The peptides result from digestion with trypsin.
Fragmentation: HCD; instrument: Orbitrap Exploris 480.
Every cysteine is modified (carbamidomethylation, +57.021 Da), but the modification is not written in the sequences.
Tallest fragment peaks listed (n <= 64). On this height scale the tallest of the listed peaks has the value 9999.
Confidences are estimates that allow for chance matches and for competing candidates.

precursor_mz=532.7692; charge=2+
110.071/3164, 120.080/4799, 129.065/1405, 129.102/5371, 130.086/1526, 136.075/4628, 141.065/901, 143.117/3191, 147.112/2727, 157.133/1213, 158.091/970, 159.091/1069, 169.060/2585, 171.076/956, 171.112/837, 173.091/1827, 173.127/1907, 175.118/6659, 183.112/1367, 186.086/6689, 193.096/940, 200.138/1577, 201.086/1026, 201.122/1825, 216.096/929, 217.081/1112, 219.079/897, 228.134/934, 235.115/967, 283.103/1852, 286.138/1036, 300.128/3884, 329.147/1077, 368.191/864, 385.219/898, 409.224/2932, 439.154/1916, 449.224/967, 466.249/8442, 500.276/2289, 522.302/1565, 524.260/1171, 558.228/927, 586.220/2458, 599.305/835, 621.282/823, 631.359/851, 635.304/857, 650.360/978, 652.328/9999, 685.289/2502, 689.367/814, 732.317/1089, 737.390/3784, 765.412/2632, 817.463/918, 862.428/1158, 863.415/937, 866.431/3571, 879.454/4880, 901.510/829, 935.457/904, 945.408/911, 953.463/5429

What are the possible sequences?
GQNLWGPHR (0.99)

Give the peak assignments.
175.118: y1, 409.224: y3, 466.249: y4, 652.328: y5, 765.412: y6, 879.454: y7, 186.086: b2, 300.128: b3, 449.224: y4-NH3, 635.304: y5-NH3, 862.428: y7-NH3, 169.060: b2-NH3, 283.103: b3-NH3, 158.091: a2, 524.260: parent-NH3²⁺, 200.138: internal NL-CO, 228.134: internal NL, 110.071: imm. H, 159.091: imm. W

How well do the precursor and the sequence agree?
Error -6.9 ppm vs. calculated m/z 532.7729.

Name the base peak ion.
The ion y5 accounts for m/z 652.328: the last 5 residues (WGPHR), charge 1+.

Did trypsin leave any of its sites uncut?
Zero.

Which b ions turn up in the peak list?
b2 and b3.